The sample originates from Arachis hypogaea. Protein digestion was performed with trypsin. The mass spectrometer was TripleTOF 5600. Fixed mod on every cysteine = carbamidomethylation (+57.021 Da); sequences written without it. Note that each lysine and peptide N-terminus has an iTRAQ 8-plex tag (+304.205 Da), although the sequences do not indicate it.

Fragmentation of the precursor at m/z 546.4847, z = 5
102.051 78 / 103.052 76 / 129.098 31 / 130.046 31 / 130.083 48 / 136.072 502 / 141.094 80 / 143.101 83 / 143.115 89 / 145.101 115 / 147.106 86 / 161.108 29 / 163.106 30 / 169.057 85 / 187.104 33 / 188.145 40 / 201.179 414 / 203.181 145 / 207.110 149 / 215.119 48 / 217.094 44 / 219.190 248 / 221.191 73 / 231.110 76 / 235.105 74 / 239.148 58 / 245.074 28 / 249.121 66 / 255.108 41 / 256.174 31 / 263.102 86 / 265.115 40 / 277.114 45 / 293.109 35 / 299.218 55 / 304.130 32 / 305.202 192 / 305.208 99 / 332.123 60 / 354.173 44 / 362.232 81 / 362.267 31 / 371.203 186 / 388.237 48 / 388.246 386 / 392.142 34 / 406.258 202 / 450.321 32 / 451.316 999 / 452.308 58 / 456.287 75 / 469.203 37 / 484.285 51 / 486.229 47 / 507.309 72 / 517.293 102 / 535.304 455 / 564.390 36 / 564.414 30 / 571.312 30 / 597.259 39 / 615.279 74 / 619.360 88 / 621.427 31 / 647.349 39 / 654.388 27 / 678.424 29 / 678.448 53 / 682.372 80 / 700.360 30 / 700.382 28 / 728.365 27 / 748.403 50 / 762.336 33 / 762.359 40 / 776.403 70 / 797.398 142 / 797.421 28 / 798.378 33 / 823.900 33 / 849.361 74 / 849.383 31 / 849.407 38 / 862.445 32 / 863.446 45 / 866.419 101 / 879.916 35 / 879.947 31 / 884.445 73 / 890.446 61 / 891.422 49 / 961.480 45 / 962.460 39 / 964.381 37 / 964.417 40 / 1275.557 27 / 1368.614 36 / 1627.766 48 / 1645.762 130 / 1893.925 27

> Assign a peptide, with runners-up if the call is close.
TEFDSFEDVRDLYEGGIK
Posterior probability: 99%

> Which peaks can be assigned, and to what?
m/z 451.316: y1+
m/z 621.427: y3+
m/z 678.448: y4+
m/z 406.258: b1+
m/z 535.304: b2+
m/z 682.372: b3+
m/z 797.398: b4+
m/z 884.445: b5+
m/z 1275.557: b8+
m/z 1645.762: b11+
m/z 879.916: b12++
m/z 517.293: b2-H2O+
m/z 866.419: b5-H2O+
m/z 1627.766: b11-H2O+
m/z 507.309: a2+
m/z 654.388: a3+
m/z 371.203: int. DVR
m/z 392.142: int. EFD
m/z 484.285: int. VRDL
m/z 486.229: int. DVRD